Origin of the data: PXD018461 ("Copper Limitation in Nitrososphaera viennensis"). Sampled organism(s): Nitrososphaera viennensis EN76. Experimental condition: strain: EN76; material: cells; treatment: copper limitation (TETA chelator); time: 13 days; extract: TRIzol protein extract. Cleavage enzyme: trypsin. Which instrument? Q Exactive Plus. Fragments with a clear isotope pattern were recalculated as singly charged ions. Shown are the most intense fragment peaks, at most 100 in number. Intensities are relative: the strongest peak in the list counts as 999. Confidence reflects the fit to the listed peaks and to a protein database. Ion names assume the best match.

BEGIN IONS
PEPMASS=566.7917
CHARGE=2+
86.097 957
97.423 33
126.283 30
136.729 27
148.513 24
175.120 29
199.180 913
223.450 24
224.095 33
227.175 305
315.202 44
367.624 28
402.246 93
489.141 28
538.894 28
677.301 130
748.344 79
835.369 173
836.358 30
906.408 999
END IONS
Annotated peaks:
m/z 175.120: y1
m/z 402.246: y4
m/z 677.301: y6
m/z 748.344: y7
m/z 835.369: y8
m/z 906.408: y9
m/z 227.175: b2
m/z 199.180: a2
m/z 86.097: immonium L/I
Candidate: LIASAC[+57.0215]DAGVR
Probability: 99%
Calculated mass: 1131.5706 Da
Share of listed intensity explained: 92%
Backbone bonds with an ion: 6 of 10
Species: Nitrososphaera viennensis